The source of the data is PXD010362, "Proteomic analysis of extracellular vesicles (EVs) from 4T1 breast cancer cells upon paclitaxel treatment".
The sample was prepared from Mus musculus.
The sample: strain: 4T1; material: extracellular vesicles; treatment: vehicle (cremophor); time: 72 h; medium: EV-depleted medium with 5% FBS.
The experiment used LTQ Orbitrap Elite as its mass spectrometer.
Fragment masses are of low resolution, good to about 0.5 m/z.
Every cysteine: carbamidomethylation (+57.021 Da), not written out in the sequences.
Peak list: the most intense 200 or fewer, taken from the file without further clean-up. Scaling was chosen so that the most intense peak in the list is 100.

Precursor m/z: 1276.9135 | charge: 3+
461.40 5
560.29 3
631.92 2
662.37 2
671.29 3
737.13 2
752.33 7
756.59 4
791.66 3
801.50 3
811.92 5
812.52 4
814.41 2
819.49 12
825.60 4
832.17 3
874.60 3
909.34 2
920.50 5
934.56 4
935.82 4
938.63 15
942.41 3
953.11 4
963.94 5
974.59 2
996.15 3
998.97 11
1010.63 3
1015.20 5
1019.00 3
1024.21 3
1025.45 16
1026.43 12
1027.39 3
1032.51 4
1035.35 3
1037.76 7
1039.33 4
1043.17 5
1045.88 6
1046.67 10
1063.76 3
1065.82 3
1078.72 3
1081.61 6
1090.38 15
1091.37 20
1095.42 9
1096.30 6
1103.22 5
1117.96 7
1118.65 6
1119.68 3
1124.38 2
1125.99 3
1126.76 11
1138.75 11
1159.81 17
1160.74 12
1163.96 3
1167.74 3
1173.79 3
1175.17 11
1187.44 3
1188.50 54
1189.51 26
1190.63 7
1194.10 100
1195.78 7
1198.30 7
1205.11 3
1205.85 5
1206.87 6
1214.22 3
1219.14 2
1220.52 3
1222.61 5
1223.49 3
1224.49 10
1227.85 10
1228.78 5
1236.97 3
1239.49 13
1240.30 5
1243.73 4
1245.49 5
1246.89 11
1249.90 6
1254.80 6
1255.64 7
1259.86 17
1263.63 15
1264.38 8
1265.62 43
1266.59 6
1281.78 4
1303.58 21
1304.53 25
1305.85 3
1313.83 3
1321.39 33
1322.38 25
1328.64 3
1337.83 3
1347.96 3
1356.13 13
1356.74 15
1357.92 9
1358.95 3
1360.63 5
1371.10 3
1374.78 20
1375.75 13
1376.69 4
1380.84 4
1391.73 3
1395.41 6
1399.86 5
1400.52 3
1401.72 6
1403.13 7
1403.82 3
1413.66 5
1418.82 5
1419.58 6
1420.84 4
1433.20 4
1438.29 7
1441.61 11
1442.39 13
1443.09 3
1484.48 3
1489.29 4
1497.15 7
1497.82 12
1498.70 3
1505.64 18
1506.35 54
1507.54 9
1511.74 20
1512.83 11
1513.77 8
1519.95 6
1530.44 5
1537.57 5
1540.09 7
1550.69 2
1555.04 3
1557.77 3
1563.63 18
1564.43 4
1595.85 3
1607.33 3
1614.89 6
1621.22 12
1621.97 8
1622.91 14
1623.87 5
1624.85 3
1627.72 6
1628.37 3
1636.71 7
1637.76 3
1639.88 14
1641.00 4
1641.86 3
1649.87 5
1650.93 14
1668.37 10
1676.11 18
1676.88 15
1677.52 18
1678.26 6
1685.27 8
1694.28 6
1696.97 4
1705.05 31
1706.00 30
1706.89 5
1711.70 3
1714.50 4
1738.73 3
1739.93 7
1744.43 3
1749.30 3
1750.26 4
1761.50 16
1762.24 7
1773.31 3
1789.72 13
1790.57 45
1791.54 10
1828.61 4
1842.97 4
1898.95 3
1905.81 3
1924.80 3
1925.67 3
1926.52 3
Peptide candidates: {"LHGLGPEDEGIYHCAPSAWVQHADYSWYQAGSAR": "confident, 99%"}
PTMs: only the fixed ones
Monoisotopic mass: 3827.7175 Da
From protein: Immunoglobulin superfamily member 8 (Igsf8, Q8R366)
Position in protein: 529-562
Organism: Mus musculus
Observed mass: 3827.719 Da
Peak identities: 752.33 = y7 | 819.49 = b8 | 1025.45 = y9 | 1026.43 = y9 isotope | 1090.38 = y19++ | 1095.42 = b20++ | 1118.65 = b11 | 1119.68 = b11 isotope | 1159.81 = b21++ | 1188.50 = y10 | 1189.51 = y10 isotope | 1239.49 = y33+++ | 1263.63 = b23++ or b12-H2O | 1265.62 = y22-H2O++ | 1303.58 = y11 | 1321.39 = b24++ | 1356.13 = y23++ | 1441.61 = y25++ | 1505.64 = y26++ | 1511.74 = y13 | 1512.83 = y13 isotope | 1563.63 = y27++ | 1639.88 = y14 | 1641.00 = y14 isotope | 1705.05 = y30++ | 1738.73 = y15 | 1761.50 = y31++ | 1789.72 = y32++ | 1924.80 = y16 | 1925.67 = y16 isotope